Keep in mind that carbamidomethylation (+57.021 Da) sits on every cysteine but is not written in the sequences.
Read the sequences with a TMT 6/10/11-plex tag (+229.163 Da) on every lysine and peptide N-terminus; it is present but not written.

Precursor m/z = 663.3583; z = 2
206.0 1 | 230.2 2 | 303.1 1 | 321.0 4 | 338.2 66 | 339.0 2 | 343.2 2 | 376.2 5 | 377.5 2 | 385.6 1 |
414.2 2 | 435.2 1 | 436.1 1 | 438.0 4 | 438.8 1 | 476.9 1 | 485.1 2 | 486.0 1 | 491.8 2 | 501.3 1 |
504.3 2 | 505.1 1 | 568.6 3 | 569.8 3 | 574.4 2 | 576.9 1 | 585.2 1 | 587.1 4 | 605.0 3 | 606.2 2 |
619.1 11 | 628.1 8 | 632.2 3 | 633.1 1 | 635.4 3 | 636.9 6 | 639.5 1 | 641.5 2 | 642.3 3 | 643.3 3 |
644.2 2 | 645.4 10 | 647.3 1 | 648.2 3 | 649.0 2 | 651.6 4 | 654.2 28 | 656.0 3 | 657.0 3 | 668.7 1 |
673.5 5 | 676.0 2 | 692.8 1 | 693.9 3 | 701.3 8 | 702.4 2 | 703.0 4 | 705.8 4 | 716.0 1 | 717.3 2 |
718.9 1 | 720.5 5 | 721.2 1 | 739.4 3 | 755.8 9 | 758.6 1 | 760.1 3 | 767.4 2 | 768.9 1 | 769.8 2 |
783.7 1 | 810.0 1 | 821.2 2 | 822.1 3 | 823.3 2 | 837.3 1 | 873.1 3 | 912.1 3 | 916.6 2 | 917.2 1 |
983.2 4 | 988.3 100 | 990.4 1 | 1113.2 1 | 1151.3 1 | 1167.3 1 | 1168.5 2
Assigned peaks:
338.2	y2
912.1	y7
983.2	y8
343.2	b1
414.2	b2
632.2	b4
760.1	b5
988.3	b7
321.0	y2-NH3
654.2	parent-H2O^2+
Hits:
1) LASMQLDYR (0.98)
Precursor error: +0.6 ppm
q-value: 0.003
Protein match: Cation-independent mannose-6-phosphate receptor (Igf2r, Q07113)
Residues: 1862-1870
Organism: Mus musculus
Order not fixed by the main ion series: S3-M4, L6-D7, Y8-R9

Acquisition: The sample analysed here came from Mus musculus. enzyme=trypsin. Fragmentation used: CID. Fragment tolerance: 0.5 m/z.